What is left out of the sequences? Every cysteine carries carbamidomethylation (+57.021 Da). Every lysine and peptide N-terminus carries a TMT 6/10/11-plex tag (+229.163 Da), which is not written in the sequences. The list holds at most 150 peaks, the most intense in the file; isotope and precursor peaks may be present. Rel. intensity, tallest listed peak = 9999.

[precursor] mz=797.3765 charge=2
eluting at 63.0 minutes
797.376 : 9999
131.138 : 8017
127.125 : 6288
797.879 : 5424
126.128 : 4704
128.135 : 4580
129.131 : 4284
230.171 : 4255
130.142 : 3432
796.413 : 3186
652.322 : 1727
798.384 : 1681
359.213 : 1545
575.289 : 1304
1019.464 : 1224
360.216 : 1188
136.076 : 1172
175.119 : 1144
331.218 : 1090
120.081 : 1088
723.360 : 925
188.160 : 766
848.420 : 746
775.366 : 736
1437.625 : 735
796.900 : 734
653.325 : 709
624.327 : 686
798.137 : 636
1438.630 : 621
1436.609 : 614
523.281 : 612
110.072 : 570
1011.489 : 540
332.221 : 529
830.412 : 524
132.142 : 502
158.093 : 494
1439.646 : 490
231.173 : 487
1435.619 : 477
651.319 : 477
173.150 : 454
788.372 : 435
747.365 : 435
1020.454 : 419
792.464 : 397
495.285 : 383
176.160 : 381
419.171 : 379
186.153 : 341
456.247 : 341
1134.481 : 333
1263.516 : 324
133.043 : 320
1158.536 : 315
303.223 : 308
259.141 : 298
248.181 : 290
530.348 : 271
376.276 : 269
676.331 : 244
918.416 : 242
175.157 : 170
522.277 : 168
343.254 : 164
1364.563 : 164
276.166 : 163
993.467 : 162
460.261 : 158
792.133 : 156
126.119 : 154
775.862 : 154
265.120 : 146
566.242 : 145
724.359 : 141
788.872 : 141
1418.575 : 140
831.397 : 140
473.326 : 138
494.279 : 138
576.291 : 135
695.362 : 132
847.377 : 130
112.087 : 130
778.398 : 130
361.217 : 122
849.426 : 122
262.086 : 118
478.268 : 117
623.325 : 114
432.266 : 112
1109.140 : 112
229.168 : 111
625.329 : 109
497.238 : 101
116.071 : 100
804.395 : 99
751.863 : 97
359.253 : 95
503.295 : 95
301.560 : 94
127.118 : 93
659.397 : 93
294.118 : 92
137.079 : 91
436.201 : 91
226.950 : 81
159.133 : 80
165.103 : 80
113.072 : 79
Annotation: 175.12 = y(1) +R, 918.42 = y(7), 1019.46 = y(8) +T, 1134.48 = y(9) +D, 1263.52 = y(10) +E, 331.22 = b(1) +T, 460.26 = b(2) +E, 575.29 = b(3) +D, 676.33 = b(4) +T, 158.09 = y(1)-NH3, 303.22 = a(1), 432.27 = a(2), 788.37 = precursor-H2O²⁺, 797.38 = precursor²⁺, 112.09 = Imm-R-NH3, 133.04 = Imm-C(cam), 136.08 = Imm-Y, 230.17 = tag ion, 126.12 = reporter, 126.13 = reporter, 127.13 = reporter, 128.14 = reporter, 129.13 = reporter, 130.14 = reporter, 131.14 = reporter, 132.14 = reporter iso1, 137.08 = Imm-Y iso1, 231.17 = tag ion iso1, 332.22 = b(1) iso1, 576.29 = b(3) iso1, 788.87 = precursor-H2O²⁺ iso1, 797.88 = precursor²⁺ iso1, 798.38 = precursor²⁺ iso2
Leading candidate: TEDTGTYYCVR
Confidence in the match: near certain
Close rivals: nothing close
Elemental formula: C65[13C]4H105N16[15N]O24S
Monoisotopic mass: 1592.7344 Da
Precursor mass error: +2.6 ppm
Matched intensity: 68%
Bonds covered: 5 of 10
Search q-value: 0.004
Species: Felis catus
Order not shown by the fragments: G5-V10

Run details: Organism of origin: Felis catus. The study looks for serum protein biomarkers of feline primary cardiomyopathy with congestive heart failure. Serum from cats with cardiomyopathy and congestive heart failure, cats with asymptomatic cardiomyopathy and healthy cats was compared by TMT-based quantitative proteomics. Each run is a TMT sixplex pool of five samples plus a pooled internal standard. Sample details: material: serum. The proteins underwent trypsin digestion. The peptides were measured on Q Exactive.